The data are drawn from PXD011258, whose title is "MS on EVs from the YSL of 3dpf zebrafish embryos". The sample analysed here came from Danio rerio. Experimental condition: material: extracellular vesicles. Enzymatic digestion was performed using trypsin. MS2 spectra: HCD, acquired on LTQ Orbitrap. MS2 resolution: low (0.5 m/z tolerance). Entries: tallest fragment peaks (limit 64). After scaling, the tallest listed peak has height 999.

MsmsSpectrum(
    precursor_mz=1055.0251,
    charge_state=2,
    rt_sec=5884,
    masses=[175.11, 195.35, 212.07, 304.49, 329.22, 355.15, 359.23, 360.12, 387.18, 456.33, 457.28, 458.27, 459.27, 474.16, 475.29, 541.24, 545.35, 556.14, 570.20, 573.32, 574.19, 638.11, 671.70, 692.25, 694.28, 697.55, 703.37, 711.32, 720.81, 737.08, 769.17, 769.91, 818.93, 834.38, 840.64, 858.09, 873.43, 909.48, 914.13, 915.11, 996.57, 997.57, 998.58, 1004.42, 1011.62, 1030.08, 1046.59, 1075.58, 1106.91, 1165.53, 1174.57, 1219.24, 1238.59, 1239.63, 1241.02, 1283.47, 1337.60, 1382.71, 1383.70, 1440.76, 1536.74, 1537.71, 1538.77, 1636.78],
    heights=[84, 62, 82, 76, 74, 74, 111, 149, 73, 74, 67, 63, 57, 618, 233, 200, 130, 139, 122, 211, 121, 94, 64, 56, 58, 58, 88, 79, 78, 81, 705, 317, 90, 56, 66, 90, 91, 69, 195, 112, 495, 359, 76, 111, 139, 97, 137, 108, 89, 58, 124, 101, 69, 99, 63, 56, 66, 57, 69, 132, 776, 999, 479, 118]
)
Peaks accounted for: 175.11 = y1 +R | 703.37 = y6 | 996.57 = y9 +PPV | 1382.71 = y12 +PC[Carbamidomethyl]E | 720.81 = y13^2 +G | 1536.74 = y14 +P | 769.17 = y14^2 | 818.93 = y15^2 +V | 212.07 = b2 +NP | 359.23 = b3 +F | 474.16 = b4 +D | 711.32 = y13-H2O^2 | 456.33 = b4-H2O | 556.14 = b5-NH3 | 545.35 = a5 | 573.32 = b5 or y5-NH3 | 475.29 = b4 isotope | 997.57 = y9 isotope
Matches:
1. NPFDVPGPC[Carbamidomethyl]EPPVITNVTR (prob. 99%)
Formula: C93H145N25O29S
Monoisotopic mass: 2108.0361 Da
Matched intensity: 43%
From protein: Titin isoform X1 (ttn.2, A0AC58GHF7)
Taxon: Danio rerio
Observed mass: 2108.036 Da
Order not fixed by the main ion series: N1-P2, P8-E10, P11-V13, I14-T18